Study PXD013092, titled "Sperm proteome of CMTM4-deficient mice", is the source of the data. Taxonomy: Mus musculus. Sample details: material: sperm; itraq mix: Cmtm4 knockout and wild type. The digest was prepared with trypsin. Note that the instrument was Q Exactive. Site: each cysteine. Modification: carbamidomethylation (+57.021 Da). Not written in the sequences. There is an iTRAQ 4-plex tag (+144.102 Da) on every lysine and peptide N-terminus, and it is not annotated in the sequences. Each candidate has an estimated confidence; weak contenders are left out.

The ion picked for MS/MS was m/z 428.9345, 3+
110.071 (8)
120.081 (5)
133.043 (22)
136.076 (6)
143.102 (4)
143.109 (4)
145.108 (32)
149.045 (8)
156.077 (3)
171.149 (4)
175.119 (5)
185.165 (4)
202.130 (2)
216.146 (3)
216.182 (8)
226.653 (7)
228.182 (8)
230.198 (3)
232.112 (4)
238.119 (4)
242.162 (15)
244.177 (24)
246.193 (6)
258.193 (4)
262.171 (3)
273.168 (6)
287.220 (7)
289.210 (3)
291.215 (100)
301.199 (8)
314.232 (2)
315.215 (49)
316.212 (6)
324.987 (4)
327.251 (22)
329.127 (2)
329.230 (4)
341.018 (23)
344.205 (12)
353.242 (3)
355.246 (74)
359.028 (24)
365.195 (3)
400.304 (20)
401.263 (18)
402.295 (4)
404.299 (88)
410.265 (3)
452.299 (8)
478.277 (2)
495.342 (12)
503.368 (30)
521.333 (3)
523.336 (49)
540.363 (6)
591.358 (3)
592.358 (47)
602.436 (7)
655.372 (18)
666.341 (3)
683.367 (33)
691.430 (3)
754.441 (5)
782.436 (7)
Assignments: y1+ +K = 291.22 | y2+ +L = 404.30 | y3+ +V = 503.37 | y4+ +V = 602.44 | b1+ +P = 242.16 | b2+ +I = 355.25 | b3+ +P = 452.30 | b4+ +A = 523.34 | b5+ +C = 683.37 | b6+ +V = 782.44 | a2+ = 327.25 | a4+ = 495.34 | a5+ = 655.37 | a6+ = 754.44 | int PAC = 329.13 | Imm-C(cam) = 133.04 | tag ion = 145.11
ID: PIPACVVLK
P(correct): 99%
Also possible: nothing close
Theoretical neutral mass: 1283.7879 Da
Bond coverage: 8 of 8
Neutral mass: 1283.782 Da
Residues the ladder does not order: none